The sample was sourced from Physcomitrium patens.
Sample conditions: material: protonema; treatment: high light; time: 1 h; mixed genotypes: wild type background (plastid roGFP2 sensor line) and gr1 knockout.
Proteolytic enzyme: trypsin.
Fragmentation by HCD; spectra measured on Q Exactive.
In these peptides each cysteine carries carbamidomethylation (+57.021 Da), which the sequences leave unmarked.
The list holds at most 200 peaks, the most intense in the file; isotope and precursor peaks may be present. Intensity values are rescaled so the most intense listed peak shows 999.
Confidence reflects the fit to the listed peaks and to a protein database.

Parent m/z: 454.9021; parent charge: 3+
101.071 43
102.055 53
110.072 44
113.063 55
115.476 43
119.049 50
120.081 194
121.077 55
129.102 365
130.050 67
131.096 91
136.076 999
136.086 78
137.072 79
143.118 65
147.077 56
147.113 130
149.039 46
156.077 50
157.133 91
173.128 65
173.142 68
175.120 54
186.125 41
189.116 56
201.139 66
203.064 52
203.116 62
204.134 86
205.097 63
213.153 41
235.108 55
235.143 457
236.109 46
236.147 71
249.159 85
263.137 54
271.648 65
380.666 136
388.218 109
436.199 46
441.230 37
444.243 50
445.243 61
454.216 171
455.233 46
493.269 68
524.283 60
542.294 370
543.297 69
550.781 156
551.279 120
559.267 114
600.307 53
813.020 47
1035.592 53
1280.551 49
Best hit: YVDSLKDPGPSGK
Posterior probability: 0.99
Monoisotopic mass: 1361.6827 Da | Precursor error: +1.3 ppm | Backbone bonds with an ion: 8 of 12 | Taxon: Physcomitrium patens
Peak labels: y1-H2O+ 129.102; Y immonium 136.076; y1+ 147.113; y2-H2O+ 186.125; DS internal 203.064; y2+ 204.134; a2+ 235.143; a2+ isotope 236.147; b2+ 263.137; y6++ 271.648; y4+ 388.218; DSLK internal 444.243; y5+ 445.243; y10++ 493.269; y6-H2O+ 524.283; y6+ 542.294; y6+ isotope 543.297; y11++ 550.781; y11++ isotope 551.279; y12++ 600.307